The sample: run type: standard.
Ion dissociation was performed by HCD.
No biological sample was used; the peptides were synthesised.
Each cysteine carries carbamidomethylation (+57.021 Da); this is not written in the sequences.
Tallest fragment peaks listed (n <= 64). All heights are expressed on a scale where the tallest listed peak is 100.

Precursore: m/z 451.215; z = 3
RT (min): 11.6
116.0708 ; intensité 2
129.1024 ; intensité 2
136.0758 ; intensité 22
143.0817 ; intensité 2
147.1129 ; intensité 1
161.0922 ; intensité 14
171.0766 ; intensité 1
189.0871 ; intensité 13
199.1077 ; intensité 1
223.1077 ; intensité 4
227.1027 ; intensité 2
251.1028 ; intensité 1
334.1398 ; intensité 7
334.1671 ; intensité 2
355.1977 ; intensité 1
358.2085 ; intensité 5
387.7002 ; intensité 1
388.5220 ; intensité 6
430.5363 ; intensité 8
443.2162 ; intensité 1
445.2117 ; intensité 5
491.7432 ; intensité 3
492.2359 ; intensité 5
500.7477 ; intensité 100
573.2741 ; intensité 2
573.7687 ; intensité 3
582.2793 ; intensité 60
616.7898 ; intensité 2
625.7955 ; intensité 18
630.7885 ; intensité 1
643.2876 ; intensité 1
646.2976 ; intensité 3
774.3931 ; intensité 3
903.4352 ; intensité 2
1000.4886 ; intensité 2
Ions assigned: y1-H2O = 129.1024 | immonium Y = 136.0758 | y1 = 147.1129 | a2 = 161.0922 | b2-H2O = 171.0766 | b2 = 189.0871 | internal PE-CO = 199.1077 | internal SY-CO = 223.1077 | internal PE = 227.1027 | internal SY = 251.1028 | b3-H2O = 334.1398 | y8^3+ = 334.1671 | internal PEK = 355.1977 | y3 = 358.2085 | y6^2+ = 387.7002 | y9^3+ = 388.5220 | y7-H2O^2+ = 443.2162 | p-H2O^3+ = 445.2117 | y8-H2O^2+ = 491.7432 | y8-NH3^2+ = 492.2359 | y8^2+ = 500.7477 | y9-H2O^2+ = 573.2741 | y9-NH3^2+ = 573.7687 | y9^2+ = 582.2793 | y10-H2O^2+ = 616.7898 | y10^2+ = 625.7955 | internal PEKCQ = 643.2876 | y5 = 646.2976 | y6 = 774.3931 | y7 = 903.4352 | y8 = 1000.4886
Candidate peptides:
1. TSYPEKCQPNK [0.99]
Modifications: only the fixed ones | Elemental formula: C57H90N16O20S | Calculated mass: 1350.6238 Da | Intensity explained: 96% | Order not fixed by the main ion series: C7-Q8, P9-N10